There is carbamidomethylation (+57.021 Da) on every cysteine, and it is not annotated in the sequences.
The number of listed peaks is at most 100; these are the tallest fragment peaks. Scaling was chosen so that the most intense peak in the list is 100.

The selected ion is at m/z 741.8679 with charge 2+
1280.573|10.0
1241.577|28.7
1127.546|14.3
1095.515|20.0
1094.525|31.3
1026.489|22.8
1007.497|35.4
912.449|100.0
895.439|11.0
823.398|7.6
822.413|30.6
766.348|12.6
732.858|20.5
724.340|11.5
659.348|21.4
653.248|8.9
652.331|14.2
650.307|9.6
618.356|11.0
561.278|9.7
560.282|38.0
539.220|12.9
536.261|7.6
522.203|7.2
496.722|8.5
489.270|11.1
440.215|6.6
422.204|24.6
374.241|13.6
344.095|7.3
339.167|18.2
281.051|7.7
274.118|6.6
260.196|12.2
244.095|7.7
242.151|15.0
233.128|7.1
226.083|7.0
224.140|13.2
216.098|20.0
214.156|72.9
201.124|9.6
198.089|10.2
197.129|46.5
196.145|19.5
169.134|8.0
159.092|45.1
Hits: {"QINTNPYYDNIK": "99%"}
Modified residues: none; Calculated monoisotopic mass: 1481.7151 Da; Explained intensity: 45%; Residues whose order the peaks leave open: Q1-I2, P6-Y7, I11-K12
Assignments:
912.45 y7
214.16 a2
1241.58 y10
1026.49 y8
732.86 p-H2O++
216.10 int(NT)
339.17 b3-NH3
242.15 b2
1127.55 y9
652.33 y5
374.24 y3
224.14 b2-H2O
766.35 int(PYYDNI)
260.20 y2
489.27 y4
198.09 int(NT-H2O)
440.22 b4-NH3

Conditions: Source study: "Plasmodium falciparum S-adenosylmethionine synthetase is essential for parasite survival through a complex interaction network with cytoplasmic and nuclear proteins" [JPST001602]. Digested with trypsin. The peptide ions were fragmented by HCD.